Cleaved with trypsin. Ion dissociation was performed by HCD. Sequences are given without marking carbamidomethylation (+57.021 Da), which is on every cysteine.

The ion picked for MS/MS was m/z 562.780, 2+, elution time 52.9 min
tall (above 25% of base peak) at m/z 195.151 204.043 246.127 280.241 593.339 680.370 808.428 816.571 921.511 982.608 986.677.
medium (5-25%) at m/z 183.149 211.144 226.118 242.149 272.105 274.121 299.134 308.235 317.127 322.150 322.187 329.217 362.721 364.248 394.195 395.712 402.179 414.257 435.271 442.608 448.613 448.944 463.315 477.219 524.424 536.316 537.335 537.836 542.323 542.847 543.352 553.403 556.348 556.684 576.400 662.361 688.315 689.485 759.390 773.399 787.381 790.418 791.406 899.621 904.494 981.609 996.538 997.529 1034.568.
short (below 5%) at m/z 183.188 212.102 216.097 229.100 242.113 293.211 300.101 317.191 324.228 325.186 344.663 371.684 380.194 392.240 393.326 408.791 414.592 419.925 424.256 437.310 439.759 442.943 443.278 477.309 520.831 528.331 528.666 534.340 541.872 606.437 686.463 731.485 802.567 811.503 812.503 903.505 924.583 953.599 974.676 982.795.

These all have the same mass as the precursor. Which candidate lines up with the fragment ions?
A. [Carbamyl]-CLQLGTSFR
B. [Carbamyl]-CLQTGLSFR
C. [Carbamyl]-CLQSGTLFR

C ([Carbamyl]-CLQSGTLFR). b and y ions matched to peaks: 6 for A, 6 for B and 9 for C.

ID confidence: near certain
Fragment annotation:
b_1 204.043
b_2 317.127
y_2 322.187
y_7-18^2 395.712
y_3 435.271
y_4 536.316
y_5 593.339
y_6-18 662.361
y_6 680.370
y_7-18 790.418
y_7-17 791.406
y_7 808.428
y_8-18 903.505
y_8-17 904.494
y_8 921.511